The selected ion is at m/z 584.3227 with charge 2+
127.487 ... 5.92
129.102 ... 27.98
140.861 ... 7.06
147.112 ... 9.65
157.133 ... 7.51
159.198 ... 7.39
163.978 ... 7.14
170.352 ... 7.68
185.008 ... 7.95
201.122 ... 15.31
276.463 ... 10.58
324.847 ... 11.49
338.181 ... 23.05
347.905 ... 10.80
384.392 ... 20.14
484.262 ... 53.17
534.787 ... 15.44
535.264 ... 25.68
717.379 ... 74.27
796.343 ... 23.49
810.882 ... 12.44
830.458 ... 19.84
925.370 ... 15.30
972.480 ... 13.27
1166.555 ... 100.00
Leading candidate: VTHILAEDAAK
Estimated probability: 0.99
Modified residues: none | Elemental formula: C51H86N14O17 | Theoretical neutral mass: 1166.6295 Da | Mass error: +1.1 ppm | Backbone bonds with an ion: 5 of 10 | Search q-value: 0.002 | Neutral mass: 1166.631 Da | Residues whose order the peaks leave open: L5-A10
Fragment annotation:
y1-H2O: 129.10
y1: 147.11
b2: 201.12
b3: 338.18
y9++: 484.26
y10++: 534.79
y7: 717.38
y8: 830.46

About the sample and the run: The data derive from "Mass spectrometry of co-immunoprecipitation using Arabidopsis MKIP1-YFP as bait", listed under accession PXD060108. Sample species: Arabidopsis thaliana. Experimental condition: strain: Col-0; extract: anti-YFP co-immunoprecipitate. The digest was prepared with trypsin. Note that the instrument was Q Exactive. Fragment m/z values are singly charged equivalents where a charge could be assigned, and as recorded otherwise.